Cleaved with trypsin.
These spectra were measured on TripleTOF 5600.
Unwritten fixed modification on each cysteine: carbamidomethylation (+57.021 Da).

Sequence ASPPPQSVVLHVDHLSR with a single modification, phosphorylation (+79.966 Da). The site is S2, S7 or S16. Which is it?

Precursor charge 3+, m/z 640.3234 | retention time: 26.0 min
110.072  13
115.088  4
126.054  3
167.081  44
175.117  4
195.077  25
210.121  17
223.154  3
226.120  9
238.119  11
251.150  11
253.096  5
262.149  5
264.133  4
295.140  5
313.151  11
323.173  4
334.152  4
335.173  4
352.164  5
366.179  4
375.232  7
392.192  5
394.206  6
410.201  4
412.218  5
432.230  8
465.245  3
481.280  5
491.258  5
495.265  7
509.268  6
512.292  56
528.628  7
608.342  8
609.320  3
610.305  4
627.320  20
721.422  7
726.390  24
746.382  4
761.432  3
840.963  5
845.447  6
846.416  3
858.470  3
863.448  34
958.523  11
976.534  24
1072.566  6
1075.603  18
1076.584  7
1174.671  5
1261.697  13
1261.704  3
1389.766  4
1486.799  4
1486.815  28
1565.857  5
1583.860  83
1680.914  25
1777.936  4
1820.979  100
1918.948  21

There is a fit between y(13) at 1486.815, y(14) at 1583.860 and y(15) at 1680.914 and S2, and none between y(13) at 1486.815, y(14) at 1583.860 and y(15) at 1680.914 and S7. The observation of y(4) at 512.292, y(13) at 1486.815 and y(14) at 1583.860 is consistent with S2 and inconsistent with S16. The residue carrying it is S2: AS(+79.97)PPPQSVVLHVDHLSR.

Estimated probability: 0.99
Fragment ions: 175.12 -> y(1) +R | 262.15 -> y(2) +S | 375.23 -> y(3) +L | 512.29 -> y(4) +H | 627.32 -> y(5) +D | 726.39 -> y(6) +V | 863.45 -> y(7) +H | 432.23 -> y(7)++ | 976.53 -> y(8) +L | 1075.60 -> y(9) +V | 1174.67 -> y(10) +V | 1261.70 -> y(11) +S | 1389.77 -> y(12) +Q | 1486.82 -> y(13) +P | 1583.86 -> y(14) +P | 528.63 -> y(14)+++ | 1680.91 -> y(15) +P | 840.96 -> y(15)++ | 495.27 -> y(4)-NH3 | 846.42 -> y(7)-NH3 | 1565.86 -> y(14)-H2O | 238.12 -> b(3)-H3PO4 | 335.17 -> b(4)-H3PO4 | 746.38 -> b(8)-H3PO4 | 845.45 -> b(9)-H3PO4 | 1918.95 -> prec | 223.15 -> internal-LH-CO | 226.12 -> internal-PQ | 251.15 -> internal-LH | 253.10 -> internal-DH | 295.14 -> internal-PQS-H2O | 313.15 -> internal-PQS | 323.17 -> internal-PPQ | 352.16 -> internal-HVD | 366.18 -> internal-DHL | 410.20 -> internal-PPQS | 412.22 -> internal-PQSV | 465.25 -> internal-LHVD | 509.27 -> internal-PPQSV | 608.34 -> internal-PPQSVV | 110.07 -> imm. H